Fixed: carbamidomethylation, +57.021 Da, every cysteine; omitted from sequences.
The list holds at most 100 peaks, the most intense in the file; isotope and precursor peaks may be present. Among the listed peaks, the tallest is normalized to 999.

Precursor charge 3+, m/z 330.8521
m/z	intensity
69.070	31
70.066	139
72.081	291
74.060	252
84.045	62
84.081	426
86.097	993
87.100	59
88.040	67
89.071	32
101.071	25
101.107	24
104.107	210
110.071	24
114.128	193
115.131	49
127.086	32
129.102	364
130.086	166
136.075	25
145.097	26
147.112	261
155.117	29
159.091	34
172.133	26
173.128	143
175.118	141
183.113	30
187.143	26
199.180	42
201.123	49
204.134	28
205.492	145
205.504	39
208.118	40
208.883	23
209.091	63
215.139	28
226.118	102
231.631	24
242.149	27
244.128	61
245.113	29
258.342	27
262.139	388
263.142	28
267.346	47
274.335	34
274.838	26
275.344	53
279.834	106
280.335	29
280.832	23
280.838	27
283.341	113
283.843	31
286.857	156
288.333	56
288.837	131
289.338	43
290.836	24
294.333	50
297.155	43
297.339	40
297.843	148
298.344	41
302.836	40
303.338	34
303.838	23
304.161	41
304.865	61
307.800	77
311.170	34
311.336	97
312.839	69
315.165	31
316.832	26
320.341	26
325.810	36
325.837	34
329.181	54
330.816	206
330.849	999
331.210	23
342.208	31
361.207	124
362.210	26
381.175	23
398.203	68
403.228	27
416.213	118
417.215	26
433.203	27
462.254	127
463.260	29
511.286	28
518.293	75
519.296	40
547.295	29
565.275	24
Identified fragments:
m/z 147.112: y1 +K
m/z 74.060: y1^2+
m/z 262.139: y2 +D
m/z 361.207: y3 +V
m/z 462.254: y4 +T
m/z 231.631: y4^2+
m/z 244.128: b2 +DK
m/z 315.165: b3 +A
m/z 416.213: b4 +T
m/z 129.102: y1-H2O
m/z 130.086: y1-NH3
m/z 245.113: y2-NH3
m/z 226.118: b2-H2O
m/z 297.155: b3-H2O
m/z 398.203: b4-H2O
m/z 511.286: b5-H2O
m/z 88.040: a1
m/z 173.128: internal TV-CO
m/z 183.113: internal TV-H2O
m/z 187.143: internal TL-CO
m/z 201.123: internal TV
m/z 215.139: internal TL
m/z 72.081: Imm-V
m/z 84.081: Imm-K-NH3
m/z 86.097: Imm-L/I
m/z 101.107: Imm-K
m/z 87.100: Imm-L/I M+1
m/z 263.142: y2 M+1
m/z 362.210: y3 M+1
m/z 417.215: b4 M+1
m/z 463.260: y4 M+1
Putative peptide: DKATLTVDK, good, 90%
Modifications: none; Chemical formula: C42H75N11O16; Theoretical neutral mass: 989.5393 Da; Error: -4.9 ppm; Bonds covered: 7 of 8; Order taken from the database: D1-K2

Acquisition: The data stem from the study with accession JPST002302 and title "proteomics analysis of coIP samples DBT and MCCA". The biological source of the sample is Mus musculus. Recorded for this sample: treatment: anti-MCCA antibody pull-down. The sample was digested using trypsin. Instrument: Q Exactive; fragmentation: HCD.